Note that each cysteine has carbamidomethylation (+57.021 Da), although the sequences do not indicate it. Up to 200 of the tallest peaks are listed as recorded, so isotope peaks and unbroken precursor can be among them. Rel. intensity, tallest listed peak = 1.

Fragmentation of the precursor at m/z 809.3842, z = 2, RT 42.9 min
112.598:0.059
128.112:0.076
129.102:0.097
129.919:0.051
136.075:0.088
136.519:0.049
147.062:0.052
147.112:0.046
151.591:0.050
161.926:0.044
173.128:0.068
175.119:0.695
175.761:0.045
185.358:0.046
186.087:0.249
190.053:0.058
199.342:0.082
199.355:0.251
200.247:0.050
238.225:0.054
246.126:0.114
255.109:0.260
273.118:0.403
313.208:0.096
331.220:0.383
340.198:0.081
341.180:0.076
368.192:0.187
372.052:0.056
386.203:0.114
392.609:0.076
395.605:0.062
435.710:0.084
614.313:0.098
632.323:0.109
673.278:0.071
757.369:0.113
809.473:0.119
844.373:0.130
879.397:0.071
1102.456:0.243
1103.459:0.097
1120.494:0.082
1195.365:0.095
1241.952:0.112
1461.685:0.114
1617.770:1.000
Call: ANSLIEEGGDWDRR
Certainty: 99%
Other candidates: -
Modified residues: none
Chemical formula: C67H104N22O25
Monoisotopic mass: 1616.7543 Da
Mass error: -0.3 ppm
Bond coverage: 7 of 13
Source protein: 26S proteasome non-ATPase regulatory subunit 6 (G4VGE8)
Species: Schistosoma mansoni
Observed mass: 1616.754 Da
Peak assignments: y1 175.119, b2 186.087, b3-H2O 255.109, b3 273.118, y2-H2O 313.208, y2 331.220, b4-H2O 368.192, b4 386.203, y4-H2O 614.313, y4 632.323, b7 757.369, y7-NH3 844.373, y9-NH3 1102.456, y9-NH3 isotope 1103.459

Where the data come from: Biological source: Schistosoma mansoni. The sample: material: esophageal fragment of adult worm; time: adult, 45 days after mouse infection. Proteolysis was carried out with trypsin. The data come from Q Exactive HF.